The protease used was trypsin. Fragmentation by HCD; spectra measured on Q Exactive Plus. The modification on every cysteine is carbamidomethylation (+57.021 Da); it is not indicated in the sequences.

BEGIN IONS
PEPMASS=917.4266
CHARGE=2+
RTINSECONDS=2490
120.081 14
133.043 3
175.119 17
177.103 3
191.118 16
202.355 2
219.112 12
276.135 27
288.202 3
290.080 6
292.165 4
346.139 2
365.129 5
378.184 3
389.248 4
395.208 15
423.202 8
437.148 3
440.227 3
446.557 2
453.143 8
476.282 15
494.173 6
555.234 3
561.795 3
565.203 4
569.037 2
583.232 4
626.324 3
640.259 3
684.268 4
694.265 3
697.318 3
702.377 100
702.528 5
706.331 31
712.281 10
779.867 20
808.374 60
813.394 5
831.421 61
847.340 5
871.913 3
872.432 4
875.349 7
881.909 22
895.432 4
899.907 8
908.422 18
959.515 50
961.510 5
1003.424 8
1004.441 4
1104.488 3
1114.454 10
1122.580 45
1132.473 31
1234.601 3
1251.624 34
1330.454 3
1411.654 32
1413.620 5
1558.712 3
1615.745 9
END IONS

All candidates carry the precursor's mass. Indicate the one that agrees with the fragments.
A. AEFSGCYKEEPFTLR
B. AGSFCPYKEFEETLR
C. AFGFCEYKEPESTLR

Answer: C
Matched b and y ions: 4 for A, 4 for B and 26 for C.

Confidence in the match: 99%
Explained peaks: y1 +R at 175.119 | y2 +L at 288.202 | y3 +T at 389.248 | y4 +S at 476.282 | y6 +PE at 702.377 | y7 +E at 831.421 | y8 +K at 959.515 | y9 +Y at 1122.580 | y9++ at 561.795 | y10 +E at 1251.624 | y10++ at 626.324 | y11 +C at 1411.654 | y11++ at 706.331 | y12 +F at 1558.712 | y12++ at 779.867 | y13 +G at 1615.745 | y13++ at 808.374 | y14++ +F at 881.909 | b2 +AF at 219.112 | b3 +G at 276.135 | b4 +F at 423.202 | b5 +C at 583.232 | b6 +E at 712.281 | b7 +Y at 875.349 | b8 +K at 1003.424 | b9 +E at 1132.473 | y10-NH3 at 1234.601 | y11-H2O++ at 697.318 | b6-H2O at 694.265 | b9-H2O at 1114.454 | a2 at 191.118 | a4 at 395.208 | a7 at 847.340 | a9 at 1104.488 | parent-H2O++ at 908.422 | CE internal at 290.080 | YK internal at 292.165 | GFC internal at 365.129 | FCE internal at 437.148 | CEY internal at 453.143 | GFCE internal at 494.173 | imm. F at 120.081 | imm. C(cam) at 133.043